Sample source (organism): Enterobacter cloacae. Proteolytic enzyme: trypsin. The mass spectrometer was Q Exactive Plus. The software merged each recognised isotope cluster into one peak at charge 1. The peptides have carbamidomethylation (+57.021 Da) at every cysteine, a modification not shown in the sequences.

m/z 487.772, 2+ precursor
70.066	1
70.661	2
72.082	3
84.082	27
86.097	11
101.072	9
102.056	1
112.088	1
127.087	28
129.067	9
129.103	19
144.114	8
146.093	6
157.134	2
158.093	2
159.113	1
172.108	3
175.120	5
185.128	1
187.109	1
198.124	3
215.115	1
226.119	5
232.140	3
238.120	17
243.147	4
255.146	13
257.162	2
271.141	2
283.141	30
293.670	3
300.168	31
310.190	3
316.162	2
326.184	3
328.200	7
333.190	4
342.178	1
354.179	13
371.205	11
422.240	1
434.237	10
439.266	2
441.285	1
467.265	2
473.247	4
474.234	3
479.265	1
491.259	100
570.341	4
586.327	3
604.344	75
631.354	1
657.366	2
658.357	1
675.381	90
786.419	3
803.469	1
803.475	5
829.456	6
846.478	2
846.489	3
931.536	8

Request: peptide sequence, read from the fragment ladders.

The precursor m/z of 487.772 at charge 2+ translates to a neutral mass of 973.529 Da.

The y series goes from the C-terminus, and its starting value is water plus a proton (19.018):
y1 175.120: +156.102 = R
y2 232.140: +57.020 = G
y3 333.190: +101.050 = T
y4 434.237: +101.047 = T
y5 491.259: +57.022 = G
y6 604.344: +113.085 = L/I
y7 675.381: +71.037 = A
y8 846.478: +171.097 = K(+43.01)
The gap from the last y ion to the whole peptide (MH+) is 128.06, which corresponds to a gap consistent with Q, or A + G

The b ladder begins at 1.007 (a proton) and is read from the N-terminus:
b? 129.067: +128.060 = a gap consistent with Q, or A + G
b? 300.168: +171.101 = K(+43.01)
b? 371.205: +71.037 = A

These singly charged ions give only part of the sequence: {128.060}K(carb)ALGTTGR. L stands for leucine or isoleucine, which have the same mass.

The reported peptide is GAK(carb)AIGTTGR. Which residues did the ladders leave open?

GA weighs 128.059, for the gap of 128.060.
Its calculated mass is 973.530 Da, and the precursor gives 973.529.

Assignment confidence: 0.90
Ions assigned: 86.097 -> L/I immonium, 101.072 -> a2, 112.088 -> R-NH3 immonium, 129.067 -> b2, 157.134 -> int AI-CO, 158.093 -> y1-NH3, 175.120 -> y1, 185.128 -> int AI, 215.115 -> y2-NH3, 232.140 -> y2, 243.147 -> int AK(carb), 283.141 -> b3-NH3, 293.670 -> y6-H2O++, 300.168 -> b3, 316.162 -> y3-NH3, 333.190 -> y3, 354.179 -> b4-NH3, 371.205 -> b4, 434.237 -> y4, 467.265 -> b5-NH3, 473.247 -> y5-H2O, 474.234 -> y5-NH3, 479.265 -> precursor-NH3++, 491.259 -> y5, 586.327 -> y6-H2O, 604.344 -> y6, 657.366 -> y7-H2O, 658.357 -> y7-NH3, 675.381 -> y7, 829.456 -> y8-NH3, 846.478 -> y8